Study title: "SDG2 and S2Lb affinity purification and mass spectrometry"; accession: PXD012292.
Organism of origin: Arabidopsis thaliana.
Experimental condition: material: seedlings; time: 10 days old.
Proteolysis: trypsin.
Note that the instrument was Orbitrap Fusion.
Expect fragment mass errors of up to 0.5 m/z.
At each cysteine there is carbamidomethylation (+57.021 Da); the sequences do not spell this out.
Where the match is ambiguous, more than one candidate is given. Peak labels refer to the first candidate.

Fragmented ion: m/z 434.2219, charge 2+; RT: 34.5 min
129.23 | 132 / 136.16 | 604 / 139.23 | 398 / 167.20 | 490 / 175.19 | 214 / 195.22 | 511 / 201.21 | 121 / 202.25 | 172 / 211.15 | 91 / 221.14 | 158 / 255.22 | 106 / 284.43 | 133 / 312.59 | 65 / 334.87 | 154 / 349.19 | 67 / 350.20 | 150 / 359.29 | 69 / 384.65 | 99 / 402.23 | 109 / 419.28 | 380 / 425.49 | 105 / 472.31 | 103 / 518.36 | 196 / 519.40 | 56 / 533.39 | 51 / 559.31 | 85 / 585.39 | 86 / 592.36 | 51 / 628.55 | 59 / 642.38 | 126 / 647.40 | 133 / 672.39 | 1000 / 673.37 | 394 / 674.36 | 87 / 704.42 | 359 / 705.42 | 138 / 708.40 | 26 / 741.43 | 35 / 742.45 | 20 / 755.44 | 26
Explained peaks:
ion	m/z
y1	175.19
y3	419.28
y4	518.36
y5	647.40
y6	704.42
b2	221.14
b3	350.20
y3-NH3	402.23
prec-H2O^2	425.49
y4 iso1	519.40
y6 iso1	705.42
Ranked matches: {"YGEVPFR": 0.99}
Modified residues: none
Molecular formula: C41H58N10O11
Mass error: +0.7 ppm
Measured neutral mass: 866.429 Da
Stretches of unproven order: P5-F6